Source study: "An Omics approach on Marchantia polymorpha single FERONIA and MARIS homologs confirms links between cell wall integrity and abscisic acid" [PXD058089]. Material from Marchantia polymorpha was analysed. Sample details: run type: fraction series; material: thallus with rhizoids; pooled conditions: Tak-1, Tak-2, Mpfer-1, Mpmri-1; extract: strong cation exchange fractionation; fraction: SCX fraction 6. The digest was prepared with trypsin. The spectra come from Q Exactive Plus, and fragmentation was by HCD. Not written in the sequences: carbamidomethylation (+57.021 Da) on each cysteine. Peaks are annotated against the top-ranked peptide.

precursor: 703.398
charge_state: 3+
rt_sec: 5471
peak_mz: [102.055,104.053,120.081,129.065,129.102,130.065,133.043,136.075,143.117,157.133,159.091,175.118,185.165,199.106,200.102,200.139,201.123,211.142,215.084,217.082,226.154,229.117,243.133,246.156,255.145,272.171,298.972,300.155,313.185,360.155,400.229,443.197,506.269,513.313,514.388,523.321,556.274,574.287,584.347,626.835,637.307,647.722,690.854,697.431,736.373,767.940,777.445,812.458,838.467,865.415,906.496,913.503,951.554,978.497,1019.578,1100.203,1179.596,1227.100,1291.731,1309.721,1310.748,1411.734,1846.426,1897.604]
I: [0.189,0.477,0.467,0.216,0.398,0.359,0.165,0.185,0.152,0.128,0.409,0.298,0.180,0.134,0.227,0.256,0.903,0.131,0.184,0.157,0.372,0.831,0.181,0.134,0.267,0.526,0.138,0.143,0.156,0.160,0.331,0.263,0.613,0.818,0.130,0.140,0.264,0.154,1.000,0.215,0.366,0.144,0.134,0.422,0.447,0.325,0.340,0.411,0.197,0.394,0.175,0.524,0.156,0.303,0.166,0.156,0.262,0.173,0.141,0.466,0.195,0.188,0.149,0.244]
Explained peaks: 104.053 imm(M), 175.118 y1, 201.123 a2, 211.142 int(LP), 217.082 int(TD), 226.154 int(PK), 229.117 b2, 255.145 y2-17, 272.171 y2, 300.155 int(DLA), 313.185 int(ALQ), 360.155 b3, 400.229 y3, 443.197 b4-18, 513.313 y4, 523.321 int(PKPLS), 556.274 b5-18, 574.287 b5, 584.347 y5, 697.431 y6, 767.940 y14^2, 812.458 y7, 913.503 y8, 1291.731 y12-18, 1309.721 y12, 1411.734 b13
Plausible peptides:
#1 DLMTLPKPLSVTDLALQPR	99%
Modifications: none
Calculated mass: 2107.1711 Da
Precursor neutral mass: 2107.172 Da
Order not fixed by the main ion series: D1-L2, T4-L5, P6-K7, P8-V11